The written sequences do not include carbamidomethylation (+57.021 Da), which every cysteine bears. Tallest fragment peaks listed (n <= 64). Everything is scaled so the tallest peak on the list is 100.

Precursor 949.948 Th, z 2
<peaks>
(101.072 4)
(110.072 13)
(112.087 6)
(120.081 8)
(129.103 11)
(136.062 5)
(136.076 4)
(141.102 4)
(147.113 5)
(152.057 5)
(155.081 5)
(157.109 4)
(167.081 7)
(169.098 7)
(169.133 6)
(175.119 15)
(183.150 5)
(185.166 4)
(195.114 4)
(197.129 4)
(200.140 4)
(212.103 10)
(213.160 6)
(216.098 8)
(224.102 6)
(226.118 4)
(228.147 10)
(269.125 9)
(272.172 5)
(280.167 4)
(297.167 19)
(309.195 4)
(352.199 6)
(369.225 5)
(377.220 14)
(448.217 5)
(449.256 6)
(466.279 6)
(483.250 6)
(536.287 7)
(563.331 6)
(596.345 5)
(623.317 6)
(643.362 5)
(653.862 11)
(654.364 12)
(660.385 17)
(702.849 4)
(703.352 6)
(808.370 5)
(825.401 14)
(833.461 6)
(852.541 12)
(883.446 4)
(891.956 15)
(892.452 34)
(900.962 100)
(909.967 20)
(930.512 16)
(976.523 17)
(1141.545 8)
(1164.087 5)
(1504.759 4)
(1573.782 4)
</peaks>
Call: RAS[+79.9663]WLNDTSQPPPPPR, 0.99
Modified residues: phosphorylation on S3 | Molecular formula: C80H124N25O27P | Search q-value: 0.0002 | Protein's organism: Neurospora crassa | Precursor neutral mass: 1897.881 Da
Fragment annotation: {"immonium Q": 101.072, "immonium R-NH3": 112.087, "y1-H2O+": 157.109, "y1+": 175.119, "int. PP": 195.114, "int. SQ": 216.098, "int. QP": 226.118, "b2+": 228.147, "y2+": 272.172, "b3-H3PO4+": 297.167, "y3-NH3+": 352.199, "y3+": 369.225, "y4-NH3+": 449.256, "y4+": 466.279, "b4-H3PO4+": 483.250, "y5+": 563.331, "y6-NH3+": 643.362, "y6+": 660.385, "b7-H3PO4+": 825.401, "precursor-H3PO4++": 900.962, "y9+": 976.523, "b10-H3PO4+": 1141.545, "y13+": 1504.759, "y14-H3PO4+": 1573.782}

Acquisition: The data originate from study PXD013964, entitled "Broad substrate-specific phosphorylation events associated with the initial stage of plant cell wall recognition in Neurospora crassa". The sample originates from Neurospora crassa. The digestion used trypsin. These spectra were measured on Q Exactive.